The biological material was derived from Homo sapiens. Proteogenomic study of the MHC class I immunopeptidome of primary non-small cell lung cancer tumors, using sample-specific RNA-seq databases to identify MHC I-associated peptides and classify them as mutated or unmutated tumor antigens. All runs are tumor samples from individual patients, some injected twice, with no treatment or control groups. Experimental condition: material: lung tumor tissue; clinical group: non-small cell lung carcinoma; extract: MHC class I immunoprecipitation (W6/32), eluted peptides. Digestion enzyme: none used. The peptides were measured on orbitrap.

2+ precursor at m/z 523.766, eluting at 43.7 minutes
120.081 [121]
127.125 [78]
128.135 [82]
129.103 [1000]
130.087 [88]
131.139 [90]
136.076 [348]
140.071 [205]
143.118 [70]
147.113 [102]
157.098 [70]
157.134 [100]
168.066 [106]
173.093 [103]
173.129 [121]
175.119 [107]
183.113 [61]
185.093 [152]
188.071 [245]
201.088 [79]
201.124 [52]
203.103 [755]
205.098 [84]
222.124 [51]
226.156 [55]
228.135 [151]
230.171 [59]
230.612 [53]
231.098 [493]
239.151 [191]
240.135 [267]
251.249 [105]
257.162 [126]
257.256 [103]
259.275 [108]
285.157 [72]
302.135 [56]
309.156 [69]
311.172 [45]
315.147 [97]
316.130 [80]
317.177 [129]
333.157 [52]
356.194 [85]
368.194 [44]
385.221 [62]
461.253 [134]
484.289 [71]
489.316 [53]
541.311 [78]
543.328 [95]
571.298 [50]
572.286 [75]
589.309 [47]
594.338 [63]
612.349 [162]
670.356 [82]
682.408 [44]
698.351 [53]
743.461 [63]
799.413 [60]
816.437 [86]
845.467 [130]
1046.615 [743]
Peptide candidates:
* TEAGVQKQW - 99%
Explained intensity: 28%
Bond coverage: 6 of 8
Precursor neutral mass: 1045.517 Da
Explained peaks: a2 at 203.10, y1 at 205.10, internal AGV at 228.14, b2 at 231.10, internal GVQ at 285.16, b3 at 302.14, y2-H2O at 315.15, y2-NH3 at 316.13, y2 at 333.16, internal AGVQ at 356.19, internal QKQ at 385.22, y3 at 461.25, internal VQKQ at 484.29, y4-H2O at 571.30, y4-NH3 at 572.29, y4 at 589.31, y7-NH3 at 799.41, y7 at 816.44